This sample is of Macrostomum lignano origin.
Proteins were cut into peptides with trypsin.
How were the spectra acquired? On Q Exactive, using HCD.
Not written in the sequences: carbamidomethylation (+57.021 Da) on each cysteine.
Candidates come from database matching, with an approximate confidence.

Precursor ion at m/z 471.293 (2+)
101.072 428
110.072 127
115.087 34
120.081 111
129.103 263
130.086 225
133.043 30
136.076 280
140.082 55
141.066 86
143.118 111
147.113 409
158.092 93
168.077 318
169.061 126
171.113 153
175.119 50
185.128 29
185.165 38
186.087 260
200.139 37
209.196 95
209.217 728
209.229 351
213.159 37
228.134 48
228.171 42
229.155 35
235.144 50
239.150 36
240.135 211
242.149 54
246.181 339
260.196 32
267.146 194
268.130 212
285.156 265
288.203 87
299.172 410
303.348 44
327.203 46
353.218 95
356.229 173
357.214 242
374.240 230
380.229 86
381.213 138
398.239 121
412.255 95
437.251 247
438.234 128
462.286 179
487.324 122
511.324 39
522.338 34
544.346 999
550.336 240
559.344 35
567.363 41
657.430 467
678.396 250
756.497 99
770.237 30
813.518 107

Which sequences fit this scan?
{"QGVLGIQVK": "firm, 99%"}

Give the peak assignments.
y1 at 147.113, y2 at 246.181, y3 at 374.240, y4 at 487.324, y5 at 544.346, y6 at 657.430, y7 at 756.497, y8 at 813.518, b2 at 186.087, b3 at 285.156, b4 at 398.239, y1-H2O at 129.103, y1-NH3 at 130.086, y2-H2O at 228.171, y2-NH3 at 229.155, y3-H2O at 356.229, y3-NH3 at 357.214, b2-H2O at 168.077, b2-NH3 at 169.061, b3-H2O at 267.146, b3-NH3 at 268.130, b4-H2O at 380.229, b4-NH3 at 381.213, b5-H2O at 437.251, b5-NH3 at 438.234, b6-H2O at 550.336, b7-H2O at 678.396, a1 at 101.072, a2 at 158.092, precursor-H2O 2+ at 462.286, int(LG-CO) at 143.118, int(LG) at 171.113, int(VL-CO) at 185.165, int(QV-CO) at 200.139, int(VL) at 213.159, int(QV) at 228.134, int(IQ) at 242.149, int(GIQ) at 299.172, int(GVLG) at 327.203, int(LGIQ) at 412.255

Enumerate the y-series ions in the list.
y1, y2, y3, y4, y5, y6, y7 and y8.

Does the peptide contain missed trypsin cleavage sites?
None were missed.

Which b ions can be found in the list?
b2, b3 and b4.